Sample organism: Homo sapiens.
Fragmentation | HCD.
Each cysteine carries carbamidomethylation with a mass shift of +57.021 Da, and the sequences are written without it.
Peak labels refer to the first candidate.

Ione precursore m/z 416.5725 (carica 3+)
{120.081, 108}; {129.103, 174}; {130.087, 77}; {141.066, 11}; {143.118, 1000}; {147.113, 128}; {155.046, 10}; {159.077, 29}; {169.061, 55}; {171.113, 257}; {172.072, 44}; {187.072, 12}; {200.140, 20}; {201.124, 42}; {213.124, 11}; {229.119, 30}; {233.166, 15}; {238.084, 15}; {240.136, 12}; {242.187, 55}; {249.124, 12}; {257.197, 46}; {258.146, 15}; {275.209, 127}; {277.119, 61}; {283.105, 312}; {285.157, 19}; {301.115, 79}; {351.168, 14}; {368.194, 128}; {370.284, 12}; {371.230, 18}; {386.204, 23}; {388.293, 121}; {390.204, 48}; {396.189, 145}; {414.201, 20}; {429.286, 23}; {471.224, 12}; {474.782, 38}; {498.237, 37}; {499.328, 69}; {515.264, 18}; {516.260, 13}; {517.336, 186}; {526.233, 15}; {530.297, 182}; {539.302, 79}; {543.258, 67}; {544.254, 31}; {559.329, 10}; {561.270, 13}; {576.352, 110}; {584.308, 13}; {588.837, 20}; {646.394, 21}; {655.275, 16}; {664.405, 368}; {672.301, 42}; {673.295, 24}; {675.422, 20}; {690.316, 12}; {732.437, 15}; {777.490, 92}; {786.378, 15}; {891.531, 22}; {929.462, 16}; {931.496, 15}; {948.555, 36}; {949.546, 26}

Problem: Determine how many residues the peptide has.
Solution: 11 amino acid residues.

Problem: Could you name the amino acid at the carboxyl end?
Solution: It is lysine (K).

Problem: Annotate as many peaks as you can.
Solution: y1 = 147.113; y2 = 275.209; y3 = 388.293; y4 = 517.336; y5 = 664.405; y6 = 777.490; y7 = 891.531; y8 = 948.555; y8++ = 474.782; y9++ = 539.302; y10++ = 588.837; b2 = 171.113; b5 = 471.224; b6 = 584.308; y1-H2O = 129.103; y1-NH3 = 130.087; y2-H2O = 257.197; y3-H2O = 370.284; y4-H2O = 499.328; y5-H2O = 646.394; y9-H2O++ = 530.297; a2 = 143.118; internal-EG-CO = 159.077; internal-EG-H2O = 169.061; internal-GN = 172.072; internal-EG = 187.072; internal-VE-CO = 201.124; internal-VE = 229.119; internal-IK = 242.187; internal-FE-CO = 249.124; internal-FE = 277.119; internal-EGN-H2O = 283.105; internal-GNL = 285.157; internal-EGN = 301.115; internal-EIK = 371.230; internal-LFE = 390.204; internal-EGNL = 414.201; immonium F = 120.081

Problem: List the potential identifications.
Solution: AVEGNLFEIKK - near certain, 99%

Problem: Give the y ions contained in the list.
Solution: y1, y2, y3, y4, y5, y6, y7, y8, y9 and y10.